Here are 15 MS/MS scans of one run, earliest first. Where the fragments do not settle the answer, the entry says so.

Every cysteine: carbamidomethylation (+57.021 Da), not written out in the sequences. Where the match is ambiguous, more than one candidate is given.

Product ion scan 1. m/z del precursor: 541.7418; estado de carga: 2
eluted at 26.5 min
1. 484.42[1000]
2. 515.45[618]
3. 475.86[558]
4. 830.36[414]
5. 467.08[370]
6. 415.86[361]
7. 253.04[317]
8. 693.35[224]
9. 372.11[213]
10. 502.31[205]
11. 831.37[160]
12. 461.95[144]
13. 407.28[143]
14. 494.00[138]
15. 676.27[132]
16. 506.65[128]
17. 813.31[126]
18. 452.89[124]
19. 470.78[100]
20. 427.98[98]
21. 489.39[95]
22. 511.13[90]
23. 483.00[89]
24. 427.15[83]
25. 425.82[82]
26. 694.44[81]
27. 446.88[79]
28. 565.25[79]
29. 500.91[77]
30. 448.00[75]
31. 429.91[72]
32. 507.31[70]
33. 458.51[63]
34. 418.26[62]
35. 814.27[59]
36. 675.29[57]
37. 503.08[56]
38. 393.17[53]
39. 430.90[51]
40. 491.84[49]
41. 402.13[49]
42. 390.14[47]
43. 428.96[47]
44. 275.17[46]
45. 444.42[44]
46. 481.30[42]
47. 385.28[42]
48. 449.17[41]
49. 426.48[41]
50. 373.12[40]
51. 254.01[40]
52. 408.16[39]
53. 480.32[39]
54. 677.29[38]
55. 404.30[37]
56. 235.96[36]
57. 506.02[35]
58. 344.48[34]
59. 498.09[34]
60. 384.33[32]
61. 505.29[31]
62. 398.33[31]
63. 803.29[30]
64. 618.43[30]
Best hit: DHHQREFN
Est. probability: 0.95
Could also be: none in contention
Calculated mass: 1081.4690 Da; Protein: MYG1 protein C694.04c (SPAC694.04c, Q9P7T6); Order taken from the database: R5-E6
What each peak is:
- b2, 253.04
- b3-H2O, 372.11
- b3-H2O 13C, 373.12
- b3, 390.14
- y6^2, 415.86
- b7^2, 475.86
- y7^2, 484.42
- y4, 565.25
- y5-H2O, 675.29
- y5-NH3, 676.27
- y5-NH3 13C, 677.29
- y5, 693.35
- y5 13C, 694.44
- b6, 803.29
- y6-NH3, 813.31
- y6-NH3 13C, 814.27
- y6, 830.36
- y6 13C, 831.37

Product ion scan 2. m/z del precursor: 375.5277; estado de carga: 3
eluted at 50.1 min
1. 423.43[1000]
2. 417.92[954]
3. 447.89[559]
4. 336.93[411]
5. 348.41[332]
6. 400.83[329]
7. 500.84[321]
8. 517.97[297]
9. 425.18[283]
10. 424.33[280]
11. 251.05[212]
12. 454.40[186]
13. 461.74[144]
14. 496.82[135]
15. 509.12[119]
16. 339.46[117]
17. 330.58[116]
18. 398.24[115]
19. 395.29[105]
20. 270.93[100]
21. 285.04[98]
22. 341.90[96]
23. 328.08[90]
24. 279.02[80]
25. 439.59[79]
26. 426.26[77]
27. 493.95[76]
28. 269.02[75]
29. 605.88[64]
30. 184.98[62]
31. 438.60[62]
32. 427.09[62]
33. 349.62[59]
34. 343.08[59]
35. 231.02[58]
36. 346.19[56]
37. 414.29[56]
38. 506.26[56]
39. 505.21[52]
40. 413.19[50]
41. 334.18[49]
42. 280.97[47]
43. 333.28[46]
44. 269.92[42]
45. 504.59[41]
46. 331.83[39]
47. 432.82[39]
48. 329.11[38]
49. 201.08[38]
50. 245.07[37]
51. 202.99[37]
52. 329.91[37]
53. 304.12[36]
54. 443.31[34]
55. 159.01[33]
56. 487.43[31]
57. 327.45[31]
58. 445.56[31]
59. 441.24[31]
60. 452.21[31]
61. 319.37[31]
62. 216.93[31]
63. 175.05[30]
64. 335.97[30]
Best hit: DDVRTLSYR
Est. probability: 0.85
Could also be: none in contention
Calculated mass: 1123.5622 Da; Protein: Protein arginine N-methyltransferase 1 (rmt1, Q9URX7); Order taken from the database: R4-L6, S7-Y8
What each peak is:
- y1, 175.05
- b2, 231.02
- b6-H2O^2, 341.90
- y6^2, 398.24
- y3, 425.18
- y3 13C, 426.26
- y7^2, 447.89

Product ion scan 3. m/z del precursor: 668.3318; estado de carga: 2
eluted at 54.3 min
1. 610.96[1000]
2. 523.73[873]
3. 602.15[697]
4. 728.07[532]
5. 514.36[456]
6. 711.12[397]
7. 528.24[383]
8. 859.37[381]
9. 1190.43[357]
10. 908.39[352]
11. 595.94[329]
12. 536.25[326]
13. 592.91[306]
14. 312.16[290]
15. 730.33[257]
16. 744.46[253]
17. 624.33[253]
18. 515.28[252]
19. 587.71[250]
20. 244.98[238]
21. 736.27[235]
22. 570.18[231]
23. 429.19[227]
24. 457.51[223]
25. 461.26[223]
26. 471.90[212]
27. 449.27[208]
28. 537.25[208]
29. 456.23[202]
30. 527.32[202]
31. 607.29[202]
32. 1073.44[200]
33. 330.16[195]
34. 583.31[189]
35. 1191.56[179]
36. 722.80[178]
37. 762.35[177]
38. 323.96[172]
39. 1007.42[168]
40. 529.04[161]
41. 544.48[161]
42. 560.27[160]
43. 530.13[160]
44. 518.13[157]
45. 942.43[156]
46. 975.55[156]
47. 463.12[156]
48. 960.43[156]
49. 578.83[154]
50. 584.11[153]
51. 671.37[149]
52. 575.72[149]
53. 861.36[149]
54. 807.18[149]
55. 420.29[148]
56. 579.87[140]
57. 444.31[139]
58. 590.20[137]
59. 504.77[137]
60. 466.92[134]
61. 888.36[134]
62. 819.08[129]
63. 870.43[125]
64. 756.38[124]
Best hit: DALRSKGMTIED
Est. probability: 0.99
Could also be: none in contention
Calculated mass: 1334.6500 Da; Protein: Dolichol-phosphate mannosyltransferase subunit 3 (dpm3, O94633); Order taken from the database: A2-R4, S5-K6, G7-M8, E11-D12
What each peak is:
- y2-H2O, 244.98
- b4, 456.23
- y5-H2O, 590.20
- b11^2 or y11-H2O^2, 602.15
- y11^2, 610.96
- b6, 671.37
- b8, 859.37
- b9-H2O, 942.43
- b9, 960.43
- b10, 1073.44

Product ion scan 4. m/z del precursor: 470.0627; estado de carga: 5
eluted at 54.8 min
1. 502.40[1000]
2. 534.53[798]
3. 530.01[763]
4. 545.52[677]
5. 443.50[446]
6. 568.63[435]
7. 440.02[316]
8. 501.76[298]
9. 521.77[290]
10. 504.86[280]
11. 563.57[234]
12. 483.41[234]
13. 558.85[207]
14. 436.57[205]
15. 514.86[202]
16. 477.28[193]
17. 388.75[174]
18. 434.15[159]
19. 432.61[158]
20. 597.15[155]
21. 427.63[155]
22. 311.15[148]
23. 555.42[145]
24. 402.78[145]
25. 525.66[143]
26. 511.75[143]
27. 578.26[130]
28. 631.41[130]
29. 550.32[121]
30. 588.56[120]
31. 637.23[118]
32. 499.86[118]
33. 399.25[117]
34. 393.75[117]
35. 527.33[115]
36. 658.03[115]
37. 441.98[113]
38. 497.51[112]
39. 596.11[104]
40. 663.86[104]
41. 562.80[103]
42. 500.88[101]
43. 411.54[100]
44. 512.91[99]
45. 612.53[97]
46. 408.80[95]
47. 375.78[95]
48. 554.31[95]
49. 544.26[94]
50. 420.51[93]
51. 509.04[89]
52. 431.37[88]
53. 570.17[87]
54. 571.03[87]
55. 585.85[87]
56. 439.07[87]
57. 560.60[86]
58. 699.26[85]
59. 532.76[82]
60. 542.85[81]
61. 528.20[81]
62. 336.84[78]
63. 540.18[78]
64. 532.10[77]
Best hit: DPKVVEHIIHAVHYAHQKKP
Est. probability: 0.90
Could also be: none in contention
Calculated mass: 2345.2757 Da; Protein: Probable acetyl-coenzyme A synthetase (SPCC191.02c, P78773); Order taken from the database: D1-A15, H16-P20
What each peak is:
- y5, 637.23

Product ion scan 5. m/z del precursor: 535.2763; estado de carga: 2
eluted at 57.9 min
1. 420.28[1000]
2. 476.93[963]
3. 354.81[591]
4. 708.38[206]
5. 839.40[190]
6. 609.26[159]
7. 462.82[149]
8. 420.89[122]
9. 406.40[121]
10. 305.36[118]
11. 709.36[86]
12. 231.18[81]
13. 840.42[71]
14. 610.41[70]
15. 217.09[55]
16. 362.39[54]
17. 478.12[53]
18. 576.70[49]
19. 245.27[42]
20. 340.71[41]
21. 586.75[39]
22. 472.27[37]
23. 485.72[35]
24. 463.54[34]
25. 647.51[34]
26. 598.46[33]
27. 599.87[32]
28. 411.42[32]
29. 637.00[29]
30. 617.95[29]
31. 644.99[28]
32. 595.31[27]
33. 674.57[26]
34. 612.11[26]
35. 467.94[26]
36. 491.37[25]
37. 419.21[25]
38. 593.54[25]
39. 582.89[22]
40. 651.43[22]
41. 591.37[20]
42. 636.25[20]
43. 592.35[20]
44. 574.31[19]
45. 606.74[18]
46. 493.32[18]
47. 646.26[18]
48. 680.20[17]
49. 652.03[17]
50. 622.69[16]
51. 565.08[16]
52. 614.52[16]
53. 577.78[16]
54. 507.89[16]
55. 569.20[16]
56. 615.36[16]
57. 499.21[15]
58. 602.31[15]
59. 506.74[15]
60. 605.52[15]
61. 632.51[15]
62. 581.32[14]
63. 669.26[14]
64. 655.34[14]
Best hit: DRAEHVMLV
Est. probability: 0.95
Could also be: none in contention
Calculated mass: 1068.5386 Da; Protein: Probable anthranilate synthase component 1 (trp3, O94582); Order taken from the database: D1-E4
What each peak is:
- y2, 231.18
- b5^2, 305.36
- b6^2, 354.81
- b7^2, 420.28
- b4, 472.27
- b8^2, 476.93
- b5-H2O, 591.37
- y5, 598.46
- b5, 609.26
- b5 13C, 610.41
- b6, 708.38
- b7, 839.40
- b7 13C, 840.42

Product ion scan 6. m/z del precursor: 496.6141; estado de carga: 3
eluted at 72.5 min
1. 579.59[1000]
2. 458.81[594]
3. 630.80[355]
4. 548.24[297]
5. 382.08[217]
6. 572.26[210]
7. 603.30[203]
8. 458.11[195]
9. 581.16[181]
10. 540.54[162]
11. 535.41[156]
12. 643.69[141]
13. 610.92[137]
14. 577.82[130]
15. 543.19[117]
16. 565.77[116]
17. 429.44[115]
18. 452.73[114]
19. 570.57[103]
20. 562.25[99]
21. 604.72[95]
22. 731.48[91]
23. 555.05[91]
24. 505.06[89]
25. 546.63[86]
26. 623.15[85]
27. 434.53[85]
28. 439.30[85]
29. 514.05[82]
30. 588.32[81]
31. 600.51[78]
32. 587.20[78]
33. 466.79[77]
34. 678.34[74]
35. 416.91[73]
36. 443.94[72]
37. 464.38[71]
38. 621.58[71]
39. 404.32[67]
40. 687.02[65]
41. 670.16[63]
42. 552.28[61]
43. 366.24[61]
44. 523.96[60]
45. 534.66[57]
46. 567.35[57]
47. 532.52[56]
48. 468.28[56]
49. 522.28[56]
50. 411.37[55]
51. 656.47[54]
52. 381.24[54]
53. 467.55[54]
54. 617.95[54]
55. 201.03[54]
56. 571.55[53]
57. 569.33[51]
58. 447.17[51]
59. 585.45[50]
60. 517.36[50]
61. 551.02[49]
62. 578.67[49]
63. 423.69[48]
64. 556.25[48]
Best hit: DSKPDLTKARMLL
Est. probability: 0.98
Could also be: none in contention
Calculated mass: 1486.8177 Da; Protein: Tetratricopeptide repeat protein 1 (tpr1, O42668); Order taken from the database: P4-D5, A9-L13
What each peak is:
- y6^2, 366.24
- y7^2, 416.91
- y11^3, 429.44
- b5, 543.19
- y10^2, 579.59
- y5, 603.30
- y11^2, 643.69
- y12^2, 687.02
- y6, 731.48

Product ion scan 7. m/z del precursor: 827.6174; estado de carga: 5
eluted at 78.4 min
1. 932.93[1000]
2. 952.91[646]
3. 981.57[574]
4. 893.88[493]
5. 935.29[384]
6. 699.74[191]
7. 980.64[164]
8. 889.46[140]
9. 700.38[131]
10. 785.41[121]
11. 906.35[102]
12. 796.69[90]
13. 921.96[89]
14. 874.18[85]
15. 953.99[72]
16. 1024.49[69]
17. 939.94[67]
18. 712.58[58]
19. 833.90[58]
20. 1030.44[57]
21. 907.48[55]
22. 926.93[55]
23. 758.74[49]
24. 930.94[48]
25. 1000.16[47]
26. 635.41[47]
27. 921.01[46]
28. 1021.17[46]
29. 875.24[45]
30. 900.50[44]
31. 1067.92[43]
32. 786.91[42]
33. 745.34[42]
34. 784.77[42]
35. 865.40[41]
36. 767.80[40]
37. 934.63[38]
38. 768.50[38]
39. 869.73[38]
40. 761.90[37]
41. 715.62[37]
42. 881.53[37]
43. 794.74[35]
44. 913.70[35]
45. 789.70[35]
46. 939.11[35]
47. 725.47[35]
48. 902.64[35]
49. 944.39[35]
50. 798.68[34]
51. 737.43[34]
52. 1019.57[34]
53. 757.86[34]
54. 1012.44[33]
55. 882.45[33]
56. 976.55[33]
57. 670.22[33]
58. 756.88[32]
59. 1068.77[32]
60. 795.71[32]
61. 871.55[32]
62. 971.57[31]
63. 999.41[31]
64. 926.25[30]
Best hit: DVLANEEGNRQIPSILSYHGDQEYHGVQARGQLVRNA
Est. probability: 0.85
Could also be: none in contention
Calculated mass: 4133.0427 Da; Order taken from the database: D1-I12, P13-E23, Y24-G31, Q32-A37
What each peak is:
- y6, 700.38
- y14^2, 785.41
- y25^3, 932.93

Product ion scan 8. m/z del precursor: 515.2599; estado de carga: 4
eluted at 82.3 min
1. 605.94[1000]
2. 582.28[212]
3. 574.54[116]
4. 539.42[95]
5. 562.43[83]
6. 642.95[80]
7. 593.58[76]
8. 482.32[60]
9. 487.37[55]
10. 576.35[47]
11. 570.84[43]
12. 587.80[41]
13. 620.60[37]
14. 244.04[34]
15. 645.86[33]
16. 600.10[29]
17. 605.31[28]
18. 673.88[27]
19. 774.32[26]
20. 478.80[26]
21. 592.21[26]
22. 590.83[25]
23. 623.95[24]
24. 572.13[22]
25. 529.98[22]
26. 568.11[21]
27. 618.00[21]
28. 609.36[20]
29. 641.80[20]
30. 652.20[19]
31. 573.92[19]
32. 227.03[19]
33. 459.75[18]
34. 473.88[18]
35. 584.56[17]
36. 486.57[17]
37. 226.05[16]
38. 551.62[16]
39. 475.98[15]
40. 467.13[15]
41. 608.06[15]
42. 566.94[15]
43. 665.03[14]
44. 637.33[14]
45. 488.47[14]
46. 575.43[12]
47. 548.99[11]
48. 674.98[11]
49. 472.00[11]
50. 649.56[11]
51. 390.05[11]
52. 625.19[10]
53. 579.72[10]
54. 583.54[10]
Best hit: DQAERLCQTRALEAFHL
Est. probability: 0.95
Could also be: none in contention
Calculated mass: 2057.0113 Da; Protein: Serine hydroxymethyltransferase, mitochondrial (shm2, Q10104); Order taken from the database: D1-Q2, A3-E4, R5-C7, Q8-T9, R10-E13, A14-L17
What each peak is:
- b2, 244.04
- y8^2, 478.80
- y4, 487.37
- y4 13C, 488.47
- y13^3, 539.42
- b5-H2O or y14^3, 582.28
- y10^2, 593.58
- y15^3, 605.94
- b16^3 or y16-NH3^3, 642.95

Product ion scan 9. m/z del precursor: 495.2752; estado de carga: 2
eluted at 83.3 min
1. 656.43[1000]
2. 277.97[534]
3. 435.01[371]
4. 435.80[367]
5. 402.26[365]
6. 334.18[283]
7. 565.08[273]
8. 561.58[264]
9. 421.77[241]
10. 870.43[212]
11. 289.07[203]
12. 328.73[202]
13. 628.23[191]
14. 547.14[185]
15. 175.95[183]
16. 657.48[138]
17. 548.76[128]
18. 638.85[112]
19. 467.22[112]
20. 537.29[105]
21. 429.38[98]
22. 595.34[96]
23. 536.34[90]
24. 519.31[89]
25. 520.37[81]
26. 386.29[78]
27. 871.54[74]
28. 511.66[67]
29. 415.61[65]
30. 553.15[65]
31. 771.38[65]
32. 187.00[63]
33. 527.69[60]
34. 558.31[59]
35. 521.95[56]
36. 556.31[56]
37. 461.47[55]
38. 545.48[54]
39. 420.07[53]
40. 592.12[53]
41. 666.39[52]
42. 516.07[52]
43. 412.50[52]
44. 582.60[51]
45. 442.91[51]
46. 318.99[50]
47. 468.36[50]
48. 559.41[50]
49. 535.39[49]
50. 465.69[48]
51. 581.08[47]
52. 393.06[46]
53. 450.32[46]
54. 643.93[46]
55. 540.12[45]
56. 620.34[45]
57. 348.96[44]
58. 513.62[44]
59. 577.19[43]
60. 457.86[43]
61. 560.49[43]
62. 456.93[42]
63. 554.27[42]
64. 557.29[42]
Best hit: DAFPLRAVT
Est. probability: 0.90
Could also be: none in contention
Calculated mass: 988.5342 Da; Protein: Serine/threonine-protein kinase rio2 (rio2, Q9P7W5); Order taken from the database: D1-A2, P4-A7
What each peak is:
- b2, 187.00
- y6^2, 328.73
- b3, 334.18
- y7^2, 402.26
- y6, 656.43
- y6 13C, 657.48
- b7, 771.38
- b8, 870.43
- b8 13C, 871.54

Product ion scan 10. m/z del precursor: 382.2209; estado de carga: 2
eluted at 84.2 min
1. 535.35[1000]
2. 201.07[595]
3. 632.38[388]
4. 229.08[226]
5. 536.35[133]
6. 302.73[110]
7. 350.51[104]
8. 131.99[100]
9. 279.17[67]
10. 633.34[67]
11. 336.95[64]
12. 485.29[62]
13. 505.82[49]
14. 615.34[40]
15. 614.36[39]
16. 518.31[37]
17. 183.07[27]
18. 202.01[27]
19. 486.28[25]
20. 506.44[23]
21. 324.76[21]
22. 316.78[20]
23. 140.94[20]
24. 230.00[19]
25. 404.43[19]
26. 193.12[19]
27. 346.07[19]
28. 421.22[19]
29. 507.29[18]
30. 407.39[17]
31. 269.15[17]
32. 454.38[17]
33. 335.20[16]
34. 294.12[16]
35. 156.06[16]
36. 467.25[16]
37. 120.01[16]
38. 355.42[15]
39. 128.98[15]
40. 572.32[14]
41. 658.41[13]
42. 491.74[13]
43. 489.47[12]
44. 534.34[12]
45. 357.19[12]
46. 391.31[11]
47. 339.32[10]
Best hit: LDKAGFI
Est. probability: 0.70
Could also be: none in contention
What each peak is:
- y1, 131.99
- a2, 201.07
- b2, 229.08
- y2, 279.17
- b5, 485.29
- b5 13C, 486.28
- y5-NH3, 518.31
- y5, 535.35
- y5 13C, 536.35
- b6-H2O, 614.36
- b6-NH3, 615.34
- b6, 632.38

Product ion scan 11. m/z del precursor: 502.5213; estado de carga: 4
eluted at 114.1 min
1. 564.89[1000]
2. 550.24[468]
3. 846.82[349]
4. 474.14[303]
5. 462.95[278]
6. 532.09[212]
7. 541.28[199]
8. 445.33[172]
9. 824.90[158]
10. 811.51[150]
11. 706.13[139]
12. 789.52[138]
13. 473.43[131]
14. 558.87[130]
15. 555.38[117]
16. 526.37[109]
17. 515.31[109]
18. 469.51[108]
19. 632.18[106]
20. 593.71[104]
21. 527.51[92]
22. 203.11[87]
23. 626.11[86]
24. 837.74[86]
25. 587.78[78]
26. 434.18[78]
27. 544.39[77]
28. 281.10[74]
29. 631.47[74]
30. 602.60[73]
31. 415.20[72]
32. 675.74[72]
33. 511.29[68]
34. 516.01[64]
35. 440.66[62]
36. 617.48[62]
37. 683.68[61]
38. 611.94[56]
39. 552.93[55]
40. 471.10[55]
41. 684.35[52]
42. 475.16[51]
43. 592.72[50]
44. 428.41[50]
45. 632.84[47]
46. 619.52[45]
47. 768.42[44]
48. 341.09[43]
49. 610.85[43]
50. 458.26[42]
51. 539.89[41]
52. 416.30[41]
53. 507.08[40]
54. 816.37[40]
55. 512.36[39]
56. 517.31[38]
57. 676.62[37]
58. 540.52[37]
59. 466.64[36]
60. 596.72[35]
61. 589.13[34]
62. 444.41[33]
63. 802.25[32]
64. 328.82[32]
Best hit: unidentified

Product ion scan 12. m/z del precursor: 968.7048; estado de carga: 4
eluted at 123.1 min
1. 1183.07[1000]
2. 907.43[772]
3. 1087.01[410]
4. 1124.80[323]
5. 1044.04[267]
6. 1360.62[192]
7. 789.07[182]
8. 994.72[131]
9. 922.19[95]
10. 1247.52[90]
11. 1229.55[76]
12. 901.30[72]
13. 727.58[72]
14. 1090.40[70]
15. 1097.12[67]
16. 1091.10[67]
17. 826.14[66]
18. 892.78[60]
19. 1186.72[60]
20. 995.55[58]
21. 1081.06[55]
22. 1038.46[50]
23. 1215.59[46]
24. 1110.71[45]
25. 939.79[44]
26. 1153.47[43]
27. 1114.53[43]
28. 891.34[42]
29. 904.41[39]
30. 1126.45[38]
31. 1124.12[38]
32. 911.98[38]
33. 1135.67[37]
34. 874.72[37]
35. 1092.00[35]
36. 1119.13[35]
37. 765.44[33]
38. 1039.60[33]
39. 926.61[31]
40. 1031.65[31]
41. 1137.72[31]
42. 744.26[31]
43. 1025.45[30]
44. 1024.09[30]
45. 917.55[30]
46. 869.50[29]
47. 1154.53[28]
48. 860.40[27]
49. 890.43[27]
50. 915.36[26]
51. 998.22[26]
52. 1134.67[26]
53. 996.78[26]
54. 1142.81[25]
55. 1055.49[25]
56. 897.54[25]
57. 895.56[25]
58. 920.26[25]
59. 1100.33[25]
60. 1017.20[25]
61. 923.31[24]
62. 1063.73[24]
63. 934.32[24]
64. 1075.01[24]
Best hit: DISWIEFFDPEEPSPEFSFAGAKSTYGKEELYR
Est. probability: 0.90
Could also be: none in contention
Calculated mass: 3870.7941 Da; Protein: Uncharacterized helicase C694.02 (SPAC694.02, Q9P7T8); Order taken from the database: D1-E6, P10-E12, P13-R33
What each peak is:
- b6, 744.26
- y21^3, 789.07
- b7, 891.34
- y24^3, 907.43
- y26^3, 994.72
- b8, 1038.46
- b9, 1153.47
- b9 13C, 1154.53
- y21^2, 1183.07
- y22^2 or y32-NH3^3, 1247.52
- y24^2, 1360.62

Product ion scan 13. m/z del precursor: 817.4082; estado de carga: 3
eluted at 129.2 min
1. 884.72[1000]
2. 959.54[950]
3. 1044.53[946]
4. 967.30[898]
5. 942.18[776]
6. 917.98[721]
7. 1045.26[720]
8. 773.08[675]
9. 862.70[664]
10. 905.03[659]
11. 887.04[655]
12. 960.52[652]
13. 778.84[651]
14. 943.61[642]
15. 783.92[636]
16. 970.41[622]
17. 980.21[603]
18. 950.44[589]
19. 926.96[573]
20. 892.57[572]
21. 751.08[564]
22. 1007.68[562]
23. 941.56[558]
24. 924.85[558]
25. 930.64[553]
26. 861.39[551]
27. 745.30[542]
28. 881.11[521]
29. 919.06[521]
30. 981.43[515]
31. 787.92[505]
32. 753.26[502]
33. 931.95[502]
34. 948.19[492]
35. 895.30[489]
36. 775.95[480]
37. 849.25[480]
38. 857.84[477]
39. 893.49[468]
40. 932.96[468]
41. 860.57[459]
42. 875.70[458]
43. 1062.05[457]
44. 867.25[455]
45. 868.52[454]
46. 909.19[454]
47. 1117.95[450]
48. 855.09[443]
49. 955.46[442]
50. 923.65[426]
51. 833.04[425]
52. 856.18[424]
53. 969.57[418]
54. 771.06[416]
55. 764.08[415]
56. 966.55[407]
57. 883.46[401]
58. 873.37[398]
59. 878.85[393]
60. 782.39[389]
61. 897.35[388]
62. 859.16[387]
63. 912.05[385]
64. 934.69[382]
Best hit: no reliable match

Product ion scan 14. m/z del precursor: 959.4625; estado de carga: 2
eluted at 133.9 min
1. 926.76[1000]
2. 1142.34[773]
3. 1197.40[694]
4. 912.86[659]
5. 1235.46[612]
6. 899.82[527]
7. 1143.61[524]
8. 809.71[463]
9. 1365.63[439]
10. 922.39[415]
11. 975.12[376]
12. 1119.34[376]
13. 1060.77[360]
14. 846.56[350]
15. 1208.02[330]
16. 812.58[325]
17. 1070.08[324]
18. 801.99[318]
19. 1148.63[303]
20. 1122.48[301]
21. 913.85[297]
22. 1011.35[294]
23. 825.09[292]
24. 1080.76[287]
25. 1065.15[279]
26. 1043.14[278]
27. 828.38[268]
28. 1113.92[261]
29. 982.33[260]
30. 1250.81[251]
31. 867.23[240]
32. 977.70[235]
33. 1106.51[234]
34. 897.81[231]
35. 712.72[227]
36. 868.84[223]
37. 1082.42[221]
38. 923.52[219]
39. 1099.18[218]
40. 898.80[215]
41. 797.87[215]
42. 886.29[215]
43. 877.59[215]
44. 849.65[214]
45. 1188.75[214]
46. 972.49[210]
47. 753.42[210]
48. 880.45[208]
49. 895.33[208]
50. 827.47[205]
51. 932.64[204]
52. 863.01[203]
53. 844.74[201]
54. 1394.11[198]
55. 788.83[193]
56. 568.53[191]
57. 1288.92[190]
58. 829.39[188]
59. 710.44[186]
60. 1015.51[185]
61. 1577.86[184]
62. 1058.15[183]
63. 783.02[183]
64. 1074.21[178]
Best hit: unidentified

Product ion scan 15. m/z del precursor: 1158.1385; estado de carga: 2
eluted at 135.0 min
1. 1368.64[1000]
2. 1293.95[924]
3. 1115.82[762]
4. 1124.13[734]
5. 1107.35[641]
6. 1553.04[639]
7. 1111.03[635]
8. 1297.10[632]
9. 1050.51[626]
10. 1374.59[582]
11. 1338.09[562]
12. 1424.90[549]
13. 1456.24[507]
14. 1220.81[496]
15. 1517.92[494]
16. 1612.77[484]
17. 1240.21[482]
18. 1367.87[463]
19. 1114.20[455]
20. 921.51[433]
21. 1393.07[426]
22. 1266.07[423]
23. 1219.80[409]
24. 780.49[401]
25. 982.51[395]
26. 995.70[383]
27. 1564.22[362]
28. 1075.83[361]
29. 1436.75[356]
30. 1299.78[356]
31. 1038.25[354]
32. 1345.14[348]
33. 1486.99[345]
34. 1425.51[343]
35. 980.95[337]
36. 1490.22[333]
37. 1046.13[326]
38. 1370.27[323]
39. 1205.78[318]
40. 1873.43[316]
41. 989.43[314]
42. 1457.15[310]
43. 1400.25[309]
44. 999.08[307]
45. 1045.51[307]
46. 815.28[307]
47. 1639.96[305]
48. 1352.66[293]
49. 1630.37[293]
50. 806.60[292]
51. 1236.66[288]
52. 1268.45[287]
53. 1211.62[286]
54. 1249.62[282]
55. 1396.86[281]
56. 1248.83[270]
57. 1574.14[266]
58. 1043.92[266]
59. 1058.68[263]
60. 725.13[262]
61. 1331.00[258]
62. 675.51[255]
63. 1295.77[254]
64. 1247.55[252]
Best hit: none found

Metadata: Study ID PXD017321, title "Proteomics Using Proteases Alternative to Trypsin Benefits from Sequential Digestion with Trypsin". The analysed material came from Schizosaccharomyces pombe OY26. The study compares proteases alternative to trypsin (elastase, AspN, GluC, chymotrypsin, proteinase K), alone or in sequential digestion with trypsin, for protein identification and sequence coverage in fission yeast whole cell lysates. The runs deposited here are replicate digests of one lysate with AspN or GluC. Conditions of this sample: strain: oy26; material: whole cell lysate; extract: in-gel digest with AspN. Proteolysis: Asp-N. Instrument and fragmentation method: LTQ Orbitrap Elite, CID. Fragment tolerance: 0.5 m/z.